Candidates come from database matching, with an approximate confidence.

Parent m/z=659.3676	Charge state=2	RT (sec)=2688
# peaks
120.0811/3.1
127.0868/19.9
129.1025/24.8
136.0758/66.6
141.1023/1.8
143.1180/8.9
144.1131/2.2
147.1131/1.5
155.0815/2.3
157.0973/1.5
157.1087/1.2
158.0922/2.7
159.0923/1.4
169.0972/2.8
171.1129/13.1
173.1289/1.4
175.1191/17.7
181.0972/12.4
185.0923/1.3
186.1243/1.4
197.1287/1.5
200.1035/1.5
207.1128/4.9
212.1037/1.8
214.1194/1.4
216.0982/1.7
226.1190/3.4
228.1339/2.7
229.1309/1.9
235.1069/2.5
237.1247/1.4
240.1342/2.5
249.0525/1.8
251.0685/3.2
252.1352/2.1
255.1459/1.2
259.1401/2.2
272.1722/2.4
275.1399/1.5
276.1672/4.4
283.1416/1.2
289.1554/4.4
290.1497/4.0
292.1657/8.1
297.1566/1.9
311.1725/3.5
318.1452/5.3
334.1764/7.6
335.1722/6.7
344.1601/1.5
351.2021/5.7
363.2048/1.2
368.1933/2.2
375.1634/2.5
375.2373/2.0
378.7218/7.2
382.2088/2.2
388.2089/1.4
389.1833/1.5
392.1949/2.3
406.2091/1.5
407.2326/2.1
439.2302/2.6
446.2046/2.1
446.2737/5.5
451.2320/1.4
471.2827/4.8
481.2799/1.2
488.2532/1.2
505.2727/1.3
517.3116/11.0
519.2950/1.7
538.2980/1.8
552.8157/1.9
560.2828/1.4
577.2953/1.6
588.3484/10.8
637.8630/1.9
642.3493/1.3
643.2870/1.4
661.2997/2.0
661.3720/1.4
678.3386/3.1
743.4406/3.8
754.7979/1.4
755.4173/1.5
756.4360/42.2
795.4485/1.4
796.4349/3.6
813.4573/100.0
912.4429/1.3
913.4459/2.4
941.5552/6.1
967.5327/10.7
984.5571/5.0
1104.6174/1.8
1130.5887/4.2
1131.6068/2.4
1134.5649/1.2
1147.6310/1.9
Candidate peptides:
  VAYK[Carbamyl]GPAAAAVTR: 90%
Elemental formula: C58H96N18O17
Precursor mass error: +0.4 ppm
Explained intensity: 71%
Backbone bonds with an ion: 10 of 12
Protein's organism: Salpingoeca rosetta
Ions assigned:
* 127.0868 = int GP-CO
* 136.0758 = Y immonium
* 141.1023 = int PA-CO
* 143.1180 = a2
* 155.0815 = int GP
* 157.1087 = y1-H2O
* 158.0922 = y1-NH3
* 169.0972 = int PA
* 171.1129 = b2
* 175.1191 = y1
* 207.1128 = int AY-CO
* 214.1194 = int AAA
* 226.1190 = int GPA
* 229.1309 = int K[Carbamyl]G
* 235.1069 = int AY
* 240.1342 = int PAA
* 259.1401 = y2-NH3
* 276.1672 = y2
* 297.1566 = int GPAA
* 311.1725 = int PAAA
* 334.1764 = b3
* 335.1722 = int YK[Carbamyl]
* 375.2373 = y3
* 378.7218 = y8 2+
* 382.2088 = int PAAAA
* 392.1949 = int YK[Carbamyl]G
* 406.2091 = int AYK[Carbamyl]
* 407.2326 = y9 2+
* 446.2737 = y4
* 481.2799 = int PAAAAV
* 488.2532 = b4-NH3
* 505.2727 = b4
* 517.3116 = y5
* 588.3484 = y6
* 756.4360 = y8
* 795.4485 = y9-H2O
* 796.4349 = y9-NH3
* 813.4573 = y9
* 967.5327 = y10-NH3
* 984.5571 = y10
* 1130.5887 = y11-NH3
* 1147.6310 = y11

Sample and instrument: Digestion: trypsin.